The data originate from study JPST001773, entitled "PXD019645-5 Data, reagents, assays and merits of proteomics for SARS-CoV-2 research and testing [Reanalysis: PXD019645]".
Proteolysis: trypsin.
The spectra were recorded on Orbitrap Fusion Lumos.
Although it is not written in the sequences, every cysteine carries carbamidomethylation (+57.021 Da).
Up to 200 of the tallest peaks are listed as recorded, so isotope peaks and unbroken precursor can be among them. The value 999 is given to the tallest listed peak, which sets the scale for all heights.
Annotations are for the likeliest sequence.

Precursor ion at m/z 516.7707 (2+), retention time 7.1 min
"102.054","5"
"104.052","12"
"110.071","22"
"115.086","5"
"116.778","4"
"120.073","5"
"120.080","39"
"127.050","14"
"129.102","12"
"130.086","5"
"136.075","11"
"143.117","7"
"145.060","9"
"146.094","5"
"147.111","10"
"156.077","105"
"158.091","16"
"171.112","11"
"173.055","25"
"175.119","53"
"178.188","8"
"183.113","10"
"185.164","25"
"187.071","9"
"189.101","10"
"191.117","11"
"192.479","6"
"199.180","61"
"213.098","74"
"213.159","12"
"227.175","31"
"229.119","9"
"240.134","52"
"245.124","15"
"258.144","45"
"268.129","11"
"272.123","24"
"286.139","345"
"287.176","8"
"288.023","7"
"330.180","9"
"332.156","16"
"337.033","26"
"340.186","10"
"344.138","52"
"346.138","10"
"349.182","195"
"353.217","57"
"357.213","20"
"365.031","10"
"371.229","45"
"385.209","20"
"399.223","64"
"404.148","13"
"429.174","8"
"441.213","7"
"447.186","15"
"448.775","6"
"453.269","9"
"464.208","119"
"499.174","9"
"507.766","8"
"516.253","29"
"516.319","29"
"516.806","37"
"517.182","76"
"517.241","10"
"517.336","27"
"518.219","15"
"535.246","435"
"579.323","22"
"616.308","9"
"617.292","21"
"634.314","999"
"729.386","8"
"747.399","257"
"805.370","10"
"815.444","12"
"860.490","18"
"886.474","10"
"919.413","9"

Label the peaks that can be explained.
  143.117 int(VA-CO)
  145.060 a2
  158.091 y1-NH3
  171.112 int(VA)
  173.055 b2
  175.119 y1
  185.164 int(IV-CO)
  187.071 int(AD)
  199.180 int(LI-CO)
  213.159 int(IV)
  227.175 int(LI)
  229.119 int(DL)
  245.124 y2-NH3
  258.144 a3
  268.129 y5(2+)
  286.139 b3
  332.156 y3-NH3
  349.182 y3
  371.229 a4
  399.223 b4
  447.186 y4-NH3
  464.208 y4
  507.766 precursor-H2O(2+)
  535.246 y5
  616.308 y6-H2O
  617.292 y6-NH3
  634.314 y6
  729.386 y7-H2O
  747.399 y7
  860.490 y8

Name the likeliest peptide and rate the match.
- GDLIVADSSR (prob. 0.99)

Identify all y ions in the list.
y1, y3, y4, y5, y6, y7 and y8.

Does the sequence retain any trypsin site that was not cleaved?
No missed cleavages.

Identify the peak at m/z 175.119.
m/z 175.119 represents y1, namely the last residue (R), charge 1+.

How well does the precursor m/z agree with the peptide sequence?
Taking 516.7696 as the calculated m/z, the error equals +2.0 ppm.